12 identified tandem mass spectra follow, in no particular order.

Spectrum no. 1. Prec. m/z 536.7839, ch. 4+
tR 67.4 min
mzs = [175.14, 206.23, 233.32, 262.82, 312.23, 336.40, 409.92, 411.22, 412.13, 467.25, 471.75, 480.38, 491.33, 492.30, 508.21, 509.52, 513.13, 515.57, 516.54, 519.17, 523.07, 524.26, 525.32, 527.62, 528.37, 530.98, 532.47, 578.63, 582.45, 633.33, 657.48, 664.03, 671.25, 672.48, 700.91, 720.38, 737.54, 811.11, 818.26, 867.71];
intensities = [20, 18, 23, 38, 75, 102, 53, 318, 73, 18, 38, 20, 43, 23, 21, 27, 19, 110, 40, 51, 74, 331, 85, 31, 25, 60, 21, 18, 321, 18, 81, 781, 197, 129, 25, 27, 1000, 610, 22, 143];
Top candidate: (+229.16)-K(+229.16)WC(+57.02)DDYFFIVHR
Estimated confidence: 99%
Modifications: a TMT 6/10/11-plex tag on the N-terminus, a TMT 6/10/11-plex tag on K1 and carbamidomethylation on C3 | Intensity explained: 84% | Bond coverage: 7 of 11 | Protein match: Oxygen-dependent coproporphyrinogen-III oxidase, mitochondrial (Cpox, P36552) | Position in protein: 306-317 | Neutral mass: 2143.106 Da
Identified fragments: y1 (175.14), y4^2 (262.82), y2 (312.23), y5^2 (336.40), y6^2 (409.92), y3 (411.22), y3 M+1 (412.13), y7^2 (491.33), y4 (524.26), y4 M+1 (525.32), prec-H2O^4 (532.47), b5^2 (582.45), b11^3 (657.48), b6^2 (664.03), y5 (671.25), b7^2 (737.54), b8^2 (811.11), y6 (818.26), b9^2 (867.71)

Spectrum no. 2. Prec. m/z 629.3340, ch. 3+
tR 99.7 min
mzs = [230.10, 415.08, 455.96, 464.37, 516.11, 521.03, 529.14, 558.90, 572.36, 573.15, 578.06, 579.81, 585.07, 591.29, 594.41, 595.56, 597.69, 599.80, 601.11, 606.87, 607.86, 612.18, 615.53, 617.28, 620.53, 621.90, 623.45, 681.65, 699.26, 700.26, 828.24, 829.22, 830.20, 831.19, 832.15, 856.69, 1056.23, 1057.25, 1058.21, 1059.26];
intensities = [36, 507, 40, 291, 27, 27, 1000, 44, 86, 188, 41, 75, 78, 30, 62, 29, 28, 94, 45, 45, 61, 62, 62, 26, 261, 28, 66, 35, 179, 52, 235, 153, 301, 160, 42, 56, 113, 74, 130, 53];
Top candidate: (+229.16)-LLENMPMPWEQIR
Estimated confidence: 90%
Modifications: a TMT 6/10/11-plex tag on the N-terminus | Intensity explained: 68% | Bond coverage: 6 of 12 | Protein match: Pre-mRNA-processing-splicing factor 8 (Prpf8, Q99PV0) | Position in protein: 102-114 | Neutral mass: 1884.980 Da
Identified fragments: y6^2 (415.08), b2 (455.96), b6^2 (464.37), y8^2 (529.14), b8^2 (578.06), b4 (699.26), b4 M+1 (700.26), y6 (828.24), y6 M+1 (829.22), b5 (830.20), b5 M+1 (831.19), y8 (1056.23), y8 M+1 (1057.25), b7 (1058.21), b7 M+1 (1059.26)

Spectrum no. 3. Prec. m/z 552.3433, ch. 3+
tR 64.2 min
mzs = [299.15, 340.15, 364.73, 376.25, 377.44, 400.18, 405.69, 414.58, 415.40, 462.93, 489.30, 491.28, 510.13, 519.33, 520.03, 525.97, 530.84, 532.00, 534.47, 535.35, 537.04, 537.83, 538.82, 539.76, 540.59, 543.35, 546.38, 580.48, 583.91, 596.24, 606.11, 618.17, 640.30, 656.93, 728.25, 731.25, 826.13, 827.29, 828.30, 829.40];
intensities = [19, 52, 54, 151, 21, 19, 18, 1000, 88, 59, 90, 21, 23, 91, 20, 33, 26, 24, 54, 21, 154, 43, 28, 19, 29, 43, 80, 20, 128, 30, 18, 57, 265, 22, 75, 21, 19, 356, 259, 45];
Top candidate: (+229.16)-VAAQEVPIEIK(+229.16)
Estimated confidence: 99%
Modifications: a TMT 6/10/11-plex tag on the N-terminus and a TMT 6/10/11-plex tag on K11 | Intensity explained: 65% | Bond coverage: 7 of 10 | Protein match: Acyl-coenzyme A thioesterase 8 (Acot8, P58137) | Position in protein: 179-189 | Neutral mass: 1654.008 Da
Identified fragments: b5^2 (364.73), y1 (376.25), y1 M+1 (377.44), b2 (400.18), y5^2 or b6^2 (414.58), y2 (489.30), b8^2 (519.33), b9^2 or y8-H2O^2 (583.91), y3 (618.17), b10^2 (640.30), b5 (728.25), y4 (731.25), b6 (827.29)

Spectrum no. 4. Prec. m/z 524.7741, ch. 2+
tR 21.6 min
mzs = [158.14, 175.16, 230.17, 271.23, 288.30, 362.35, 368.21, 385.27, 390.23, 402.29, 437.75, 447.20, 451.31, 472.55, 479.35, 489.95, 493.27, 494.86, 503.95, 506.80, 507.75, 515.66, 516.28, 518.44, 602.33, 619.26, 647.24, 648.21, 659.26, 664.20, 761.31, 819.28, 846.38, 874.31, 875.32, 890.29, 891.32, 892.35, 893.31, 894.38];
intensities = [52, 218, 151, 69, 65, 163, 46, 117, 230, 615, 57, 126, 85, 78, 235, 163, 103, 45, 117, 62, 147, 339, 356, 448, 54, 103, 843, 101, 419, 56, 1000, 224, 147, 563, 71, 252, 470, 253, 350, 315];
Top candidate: (+229.16)-C(+57.02)GAENIR
Estimated confidence: 99%
Modifications: a TMT 6/10/11-plex tag on the N-terminus and carbamidomethylation on C1 | Intensity explained: 62% | Bond coverage: 6 of 6 | Protein match: Ferrochelatase, mitochondrial (Fech, P22315) | Position in protein: 359-365 | Neutral mass: 1047.534 Da
Identified fragments: y1-NH3 (158.14), y1 (175.16), y2-NH3 (271.23), y2 (288.30), a1 (362.35), y3-NH3 (385.27), b1 (390.23), y3 (402.29), b2 (447.20), prec-H2O^2 (515.66), b3 (518.44), y5 (602.33), a4 (619.26), b4 (647.24), b4 M+1 (648.21), y6 (659.26), b5 (761.31), a6 (846.38), b6 (874.31), b6 M+1 (875.32)

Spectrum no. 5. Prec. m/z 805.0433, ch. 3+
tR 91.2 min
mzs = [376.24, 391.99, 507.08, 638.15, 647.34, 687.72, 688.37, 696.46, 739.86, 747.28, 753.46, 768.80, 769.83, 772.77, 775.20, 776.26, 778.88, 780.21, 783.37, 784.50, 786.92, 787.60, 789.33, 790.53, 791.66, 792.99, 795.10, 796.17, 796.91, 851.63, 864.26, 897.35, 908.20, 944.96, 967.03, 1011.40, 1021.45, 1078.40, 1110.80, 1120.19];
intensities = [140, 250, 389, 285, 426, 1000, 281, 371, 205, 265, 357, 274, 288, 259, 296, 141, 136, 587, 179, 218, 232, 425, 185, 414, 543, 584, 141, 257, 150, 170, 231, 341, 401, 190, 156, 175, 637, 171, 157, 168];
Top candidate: (+229.16)-EDC(+57.02)LPYANTVLQC(+57.02)LDGC(+57.02)R
Estimated confidence: 90%
Modifications: a TMT 6/10/11-plex tag on the N-terminus, carbamidomethylation on C3, carbamidomethylation on C13 and carbamidomethylation on C17 | Intensity explained: 47% | Bond coverage: 9 of 17 | Protein match: Tubulin-specific chaperone D (Tbcd, Q8BYA0) | Position in protein: 267-284 | Neutral mass: 2412.108 Da
Identified fragments: y3 (391.99), y4 (507.08), b9^2 (647.34), b10-H2O^2 (687.72), b10^2 (696.46), b4 (747.28), b11^2 (753.46), y6 (780.21), b13^2 (897.35), y7 (908.20), b14-H2O^2 (944.96), b15^2 (1011.40), y8 (1021.45), b7 (1078.40), b17^2 or y9 (1120.19)

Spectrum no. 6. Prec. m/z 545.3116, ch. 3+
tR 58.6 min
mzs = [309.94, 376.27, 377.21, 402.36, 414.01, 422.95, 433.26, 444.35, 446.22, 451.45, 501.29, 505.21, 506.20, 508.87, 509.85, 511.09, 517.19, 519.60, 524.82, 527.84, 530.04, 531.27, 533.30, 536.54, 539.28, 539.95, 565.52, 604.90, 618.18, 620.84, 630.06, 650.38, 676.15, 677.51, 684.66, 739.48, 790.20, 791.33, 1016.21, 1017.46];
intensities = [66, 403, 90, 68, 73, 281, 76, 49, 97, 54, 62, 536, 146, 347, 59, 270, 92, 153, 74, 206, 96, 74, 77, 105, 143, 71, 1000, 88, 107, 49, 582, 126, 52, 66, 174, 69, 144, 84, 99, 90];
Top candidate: (+229.16)-FVAEGGPELEK(+229.16)
Estimated confidence: 99%
Modifications: a TMT 6/10/11-plex tag on the N-terminus and a TMT 6/10/11-plex tag on K11 | Intensity explained: 62% | Bond coverage: 7 of 10 | Protein match: SURP and G-patch domain-containing protein 1 (Sugp1, Q8CH02) | Position in protein: 194-204 | Neutral mass: 1632.913 Da
Identified fragments: y1 (376.27), y5^2 (422.95), b7^2 (444.35), y6^2 (451.45), y2 (505.21), y2 M+1 (506.20), b8^2 (508.87), prec-H2O^3 (539.28), b9^2 (565.52), y3 (618.18), b10^2 (630.06), b4 (676.15), b6 (790.20), b6 M+1 (791.33), b8 (1016.21)

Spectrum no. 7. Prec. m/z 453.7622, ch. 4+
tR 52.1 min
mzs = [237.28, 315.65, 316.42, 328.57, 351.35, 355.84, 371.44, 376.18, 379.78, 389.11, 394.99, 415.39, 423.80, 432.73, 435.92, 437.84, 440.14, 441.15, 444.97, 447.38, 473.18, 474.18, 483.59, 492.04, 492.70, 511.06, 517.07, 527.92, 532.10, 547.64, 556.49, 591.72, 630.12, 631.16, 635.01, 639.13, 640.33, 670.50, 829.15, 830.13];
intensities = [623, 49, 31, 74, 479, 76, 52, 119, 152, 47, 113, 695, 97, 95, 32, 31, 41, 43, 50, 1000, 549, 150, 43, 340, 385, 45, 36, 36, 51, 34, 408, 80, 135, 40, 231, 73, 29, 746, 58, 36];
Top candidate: (+229.16)-SEALAGAPLDNAPK(+229.16)
Estimated confidence: 99%
Modifications: a TMT 6/10/11-plex tag on the N-terminus and a TMT 6/10/11-plex tag on K14 | Intensity explained: 60% | Bond coverage: 8 of 13 | Protein match: Large ribosomal subunit protein bL12m (Mrpl12, Q9DB15) | Position in protein: 46-59 | Neutral mass: 1811.020 Da
Identified fragments: y2^2 (237.28), y1 (376.18), b6^2 (379.78), b7^2 (415.39), y2 (473.18), y2 M+1 (474.18), y7^2 (492.70), b3 (517.07), y8^2 (527.92), y9^2 (556.49), y10^2 (591.72), b4 (630.12), b4 M+1 (631.16), b11^2 (635.01), b12^2 (670.50), b7 (829.15), b7 M+1 (830.13)

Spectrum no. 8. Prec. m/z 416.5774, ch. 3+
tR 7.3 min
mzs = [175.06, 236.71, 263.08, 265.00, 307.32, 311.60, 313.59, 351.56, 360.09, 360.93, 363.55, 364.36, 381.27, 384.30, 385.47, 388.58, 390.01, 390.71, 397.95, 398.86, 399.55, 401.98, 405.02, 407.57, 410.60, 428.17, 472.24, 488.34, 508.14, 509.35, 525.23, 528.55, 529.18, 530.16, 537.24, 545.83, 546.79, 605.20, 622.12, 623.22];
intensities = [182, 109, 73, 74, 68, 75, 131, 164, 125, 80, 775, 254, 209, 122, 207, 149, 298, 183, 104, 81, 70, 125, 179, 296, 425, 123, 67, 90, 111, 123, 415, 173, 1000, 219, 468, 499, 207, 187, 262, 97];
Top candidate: (+229.16)-GGQGPPPPRR
Estimated confidence: 99%
Modifications: a TMT 6/10/11-plex tag on the N-terminus | Intensity explained: 35% | Bond coverage: 6 of 9 | Protein match: Protein PRRC2A (Prrc2a, Q7TSC1) | Position in protein: 908-917 | Neutral mass: 1246.710 Da
Identified fragments: y1 (175.06), y4^2 (263.08), y5^2 (311.60), b5^2 (313.59), y6^2 (360.09), y7^2 (388.58), y3 (428.17), b3 (472.24), y4 (525.23), b4 (529.18), b4 M+1 (530.16), b9^2 (537.24)

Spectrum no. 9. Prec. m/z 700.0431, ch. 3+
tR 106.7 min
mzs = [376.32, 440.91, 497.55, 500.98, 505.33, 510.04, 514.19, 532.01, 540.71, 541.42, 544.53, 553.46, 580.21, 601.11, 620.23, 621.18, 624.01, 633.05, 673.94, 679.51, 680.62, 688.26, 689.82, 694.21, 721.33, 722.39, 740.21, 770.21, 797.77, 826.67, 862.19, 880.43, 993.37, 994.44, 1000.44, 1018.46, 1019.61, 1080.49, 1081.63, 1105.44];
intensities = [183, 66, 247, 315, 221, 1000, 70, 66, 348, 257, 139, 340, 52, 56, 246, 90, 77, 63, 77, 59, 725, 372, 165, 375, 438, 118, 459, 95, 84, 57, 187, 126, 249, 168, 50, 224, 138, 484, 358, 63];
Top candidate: (+229.16)-LTEC(+57.02)FLSPSLTDEK(+229.16)
Estimated confidence: 99%
Modifications: a TMT 6/10/11-plex tag on the N-terminus, carbamidomethylation on C4 and a TMT 6/10/11-plex tag on K14 | Intensity explained: 78% | Bond coverage: 8 of 13 | Neutral mass: 2097.107 Da
Identified fragments: y1 (376.32), b5^2 (440.91), y2 (505.33), y7^2 (510.04), b7^2 (540.71), y8^2 (553.46), b8-H2O^2 (580.21), y3 (620.23), y3 M+1 (621.18), b9-H2O^2 (624.01), b9^2 (633.05), b10-H2O^2 (680.62), b10^2 (689.82), prec-H2O^3 (694.21), y4 (721.33), y4 M+1 (722.39), b11^2 (740.21), b12^2 (797.77), b5 (880.43), b6 (993.37), b6 M+1 (994.44), y7-H2O (1000.44), y7 (1018.46), y7 M+1 (1019.61), b7 (1080.49), b7 M+1 (1081.63), y8 (1105.44)

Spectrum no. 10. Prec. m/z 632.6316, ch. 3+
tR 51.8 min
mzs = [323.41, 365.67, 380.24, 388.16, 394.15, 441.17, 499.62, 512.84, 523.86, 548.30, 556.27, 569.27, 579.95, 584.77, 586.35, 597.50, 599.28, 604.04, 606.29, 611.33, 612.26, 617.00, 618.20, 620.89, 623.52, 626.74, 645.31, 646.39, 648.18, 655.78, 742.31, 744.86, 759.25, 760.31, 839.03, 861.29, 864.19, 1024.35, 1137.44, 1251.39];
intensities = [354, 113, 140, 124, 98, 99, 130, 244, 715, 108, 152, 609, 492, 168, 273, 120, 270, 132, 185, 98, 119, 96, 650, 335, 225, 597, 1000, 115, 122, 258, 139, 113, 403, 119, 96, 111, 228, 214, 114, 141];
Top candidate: (+229.16)-MTGESEC(+57.02)LNPSAQSR
Estimated confidence: 90%
Modifications: a TMT 6/10/11-plex tag on the N-terminus and carbamidomethylation on C7 | Intensity explained: 42% | Bond coverage: 7 of 14 | Protein match: STE20-like serine/threonine-protein kinase (Slk, O54988) | Position in protein: 1204-1218 | Neutral mass: 1894.873 Da
Identified fragments: y6^2 (323.41), y7^2 (380.24), b7^2 (512.84), y5 (548.30), b8^2 (569.27), y6 (645.31), y6 M+1 (646.39), b4 (648.18), b12-H2O^2 (744.86), y7 (759.25), y7 M+1 (760.31), b14^2 (861.29), b6 (864.19), b7 (1024.35), b8 (1137.44), b9 (1251.39)

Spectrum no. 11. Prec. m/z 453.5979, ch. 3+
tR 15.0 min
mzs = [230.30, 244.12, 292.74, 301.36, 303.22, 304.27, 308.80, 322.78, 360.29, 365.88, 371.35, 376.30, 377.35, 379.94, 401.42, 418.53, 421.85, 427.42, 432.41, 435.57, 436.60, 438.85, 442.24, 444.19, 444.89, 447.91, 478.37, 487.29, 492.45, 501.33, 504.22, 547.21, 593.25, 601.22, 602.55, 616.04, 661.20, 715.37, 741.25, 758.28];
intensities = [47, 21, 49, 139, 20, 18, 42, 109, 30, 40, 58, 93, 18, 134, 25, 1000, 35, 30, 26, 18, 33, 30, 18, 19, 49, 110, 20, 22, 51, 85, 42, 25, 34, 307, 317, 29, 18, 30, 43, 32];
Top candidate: (+229.16)-REENPQK(+229.16)
Estimated confidence: 99%
Modifications: a TMT 6/10/11-plex tag on the N-terminus and a TMT 6/10/11-plex tag on K7 | Intensity explained: 32% | Bond coverage: 4 of 6 | Protein match: PHD finger protein 21A (Phf21a, Q6ZPK0) | Position in protein: 368-374 | Neutral mass: 1357.772 Da
Identified fragments: y3^2 (301.36), b3^2 (322.78), y1 (376.30), y1 M+1 (377.35), b4^2 (379.94), prec-H2O^3 (447.91), y2 (504.22), y3 (601.22), y4 (715.37), b4-NH3 (741.25), b4 (758.28)

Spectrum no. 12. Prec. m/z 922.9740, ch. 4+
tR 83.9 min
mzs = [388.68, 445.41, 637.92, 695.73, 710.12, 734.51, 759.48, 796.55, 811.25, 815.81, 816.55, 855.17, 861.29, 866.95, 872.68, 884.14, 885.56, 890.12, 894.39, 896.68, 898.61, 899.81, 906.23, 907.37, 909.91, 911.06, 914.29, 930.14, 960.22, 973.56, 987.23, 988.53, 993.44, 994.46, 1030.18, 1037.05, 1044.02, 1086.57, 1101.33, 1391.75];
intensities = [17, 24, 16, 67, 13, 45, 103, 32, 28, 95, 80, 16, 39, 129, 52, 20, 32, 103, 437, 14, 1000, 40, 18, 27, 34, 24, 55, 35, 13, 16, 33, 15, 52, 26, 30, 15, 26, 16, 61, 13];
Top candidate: (+229.16)-PGPTQTLS(+79.97)PNGENNNDIIQDNGTIIPFRK(+229.16)
Estimated confidence: 90%
Modifications: a TMT 6/10/11-plex tag on the N-terminus, phosphorylation on S8 and a TMT 6/10/11-plex tag on K29 | Intensity explained: 62% | Bond coverage: 7 of 28 | Protein match: Microtubule-associated protein RP/EB family member 2 (Mapre2, Q8R001) | Position in protein: 2-30 | Neutral mass: 3687.867 Da
Identified fragments: y5^2 (445.41), y17^3 (734.51), y4-NH3 or y11^2 (759.48), y19^3 (796.55), y12^2 (815.81), b15-H3PO4^2 or y21^3 (866.95), y22-H3PO4^3 (890.12), prec-H3PO4^4 (898.61), y14^2 (930.14), y15^2 (987.23), b8-H3PO4 (993.44), b8-H3PO4 M+1 (994.46), b17^2 (1030.18), y16^2 (1044.02), y17^2 (1101.33)

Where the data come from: In terms of species, the sample is from Mus musculus. Proteins were digested with trypsin. MS2 fragmentation method: CID. The fragment scans are low resolution (about ±0.5 m/z).